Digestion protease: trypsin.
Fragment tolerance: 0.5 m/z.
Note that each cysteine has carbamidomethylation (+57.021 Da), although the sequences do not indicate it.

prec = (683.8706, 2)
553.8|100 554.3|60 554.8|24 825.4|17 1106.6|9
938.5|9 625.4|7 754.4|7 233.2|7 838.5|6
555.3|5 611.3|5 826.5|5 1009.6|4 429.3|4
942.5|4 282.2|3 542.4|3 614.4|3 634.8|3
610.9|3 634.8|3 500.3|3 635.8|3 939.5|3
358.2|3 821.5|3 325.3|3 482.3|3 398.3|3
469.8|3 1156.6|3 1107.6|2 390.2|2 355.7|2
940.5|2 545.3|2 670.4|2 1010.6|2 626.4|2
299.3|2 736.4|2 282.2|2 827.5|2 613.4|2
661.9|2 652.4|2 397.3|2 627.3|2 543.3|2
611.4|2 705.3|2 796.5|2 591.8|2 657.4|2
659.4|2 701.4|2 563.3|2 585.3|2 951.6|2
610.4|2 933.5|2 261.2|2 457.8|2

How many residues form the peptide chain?
Peptide length = 12 residues.

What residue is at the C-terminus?
Histidine (H).

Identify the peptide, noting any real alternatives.
1) FLPALAEEVQIH	0.99

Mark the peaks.
397.3 is y3; 625.4 is y5; 754.4 is y6; 825.4 is y7; 938.5 is y8; 469.8 is y8²⁺; 1009.6 is y9; 1106.6 is y10; 553.8 is y10²⁺; 358.2 is b3; 429.3 is b4; 542.4 is b5; 613.4 is b6; 233.2 is a2; 626.4 is y5 iso1; 826.5 is y7 iso1; 939.5 is y8 iso1; 1010.6 is y9 iso1; 1107.6 is y10 iso1

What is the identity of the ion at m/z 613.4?
The peak at m/z 613.4 belongs to b6, i.e. the first 6 residues (FLPALA), charge 1+.

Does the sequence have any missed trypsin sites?
Zero missed sites.